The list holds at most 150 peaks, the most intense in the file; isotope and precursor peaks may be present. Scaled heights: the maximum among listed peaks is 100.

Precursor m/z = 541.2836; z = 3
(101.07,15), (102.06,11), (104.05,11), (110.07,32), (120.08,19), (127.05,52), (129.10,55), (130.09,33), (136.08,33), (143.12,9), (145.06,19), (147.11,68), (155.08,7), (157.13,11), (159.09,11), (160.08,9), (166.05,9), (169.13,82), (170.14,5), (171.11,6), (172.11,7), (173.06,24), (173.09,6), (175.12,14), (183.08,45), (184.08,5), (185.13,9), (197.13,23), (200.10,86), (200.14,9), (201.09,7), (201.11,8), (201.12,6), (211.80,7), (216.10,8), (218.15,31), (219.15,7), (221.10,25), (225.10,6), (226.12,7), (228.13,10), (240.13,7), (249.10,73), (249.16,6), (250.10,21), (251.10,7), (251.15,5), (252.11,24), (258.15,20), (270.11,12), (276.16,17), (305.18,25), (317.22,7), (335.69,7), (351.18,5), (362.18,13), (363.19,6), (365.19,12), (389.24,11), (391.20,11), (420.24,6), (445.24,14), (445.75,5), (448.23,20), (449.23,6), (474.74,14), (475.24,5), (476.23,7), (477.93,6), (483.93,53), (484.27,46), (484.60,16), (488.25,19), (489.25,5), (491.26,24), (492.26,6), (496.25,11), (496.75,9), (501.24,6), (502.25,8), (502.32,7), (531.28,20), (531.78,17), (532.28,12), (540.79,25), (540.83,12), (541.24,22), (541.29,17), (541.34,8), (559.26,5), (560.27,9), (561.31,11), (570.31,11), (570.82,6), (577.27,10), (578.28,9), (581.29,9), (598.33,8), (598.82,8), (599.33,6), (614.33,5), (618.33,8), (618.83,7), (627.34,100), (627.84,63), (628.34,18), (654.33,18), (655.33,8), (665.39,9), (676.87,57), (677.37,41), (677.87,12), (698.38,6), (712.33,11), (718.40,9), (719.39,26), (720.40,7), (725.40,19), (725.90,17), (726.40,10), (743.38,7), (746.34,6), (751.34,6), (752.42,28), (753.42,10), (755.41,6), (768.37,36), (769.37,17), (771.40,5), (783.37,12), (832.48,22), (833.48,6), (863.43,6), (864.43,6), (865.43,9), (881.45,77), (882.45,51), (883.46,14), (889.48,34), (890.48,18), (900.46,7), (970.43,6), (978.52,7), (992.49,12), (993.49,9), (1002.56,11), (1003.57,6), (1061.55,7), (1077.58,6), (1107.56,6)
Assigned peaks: immonium E 102.06, immonium H 110.07, y1-H2O 129.10, y1-NH3 130.09, immonium Y 136.08, a2 145.06, y1 147.11, b2 173.06, GGH internal 252.11, y2-H2O 258.15, b3 270.11, y2 276.16, VGGH internal 351.18, GGHI internal 365.19, y3 389.24, y7(2+) 445.24, y7(2+) isotope 445.75, PVGGH internal 448.23, PVGGH internal isotope 449.23, HIHS internal 475.24, y13(3+) 483.93, y13(3+) isotope 484.27, y13(3+) 2nd isotope 484.60, IHSY internal 501.24, y4 502.32, y9-H2O(2+) 561.31, y9(2+) 570.31, y9(2+) isotope 570.82, y10(2+) 598.82, y10(2+) isotope 599.33, y11-H2O(2+) 618.33, y11-H2O(2+) isotope 618.83, y11(2+) 627.34, y11(2+) isotope 627.84, y11(2+) 2nd isotope 628.34, y5 665.39, y12(2+) 676.87, y12(2+) isotope 677.37, y12(2+) 2nd isotope 677.87, y13(2+) 725.40, y13(2+) isotope 725.90, y13(2+) 2nd isotope 726.40, y6 752.42, y6 isotope 753.42, y7 889.48, y7 isotope 890.48, y8 1002.56, y8 isotope 1003.57
Call: GDPVGGHIHSYLLEK
Confidence: near certain, 99%
Share of listed intensity explained: 42%; Cleavages seen: 13 of 14; Protein: Unconventional myosin-Ig (Myo1g, Q5SUA5); Protein positions: 180-194; Protein's organism: Mus musculus; Observed mass: 1620.829 Da; Order not fixed by the main ion series: G1-D2
Probably co-isolated: AQLNYWSAK/2 at m/z 540.78, with b2 200.10, y2 218.15, y3 305.18, y4 491.26, y5 654.33, y6 768.37, y7 881.45

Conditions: Sample species: Mus musculus. Recorded for this sample: strain: T. gondii ME49 expressing GFP and luciferase; material: bone marrow-derived dendritic cells; treatment: Toxoplasma gondii infection; time: 2 h post-infection. Enzyme: trypsin. Instrument: Q Exactive HF (fragmentation by HCD).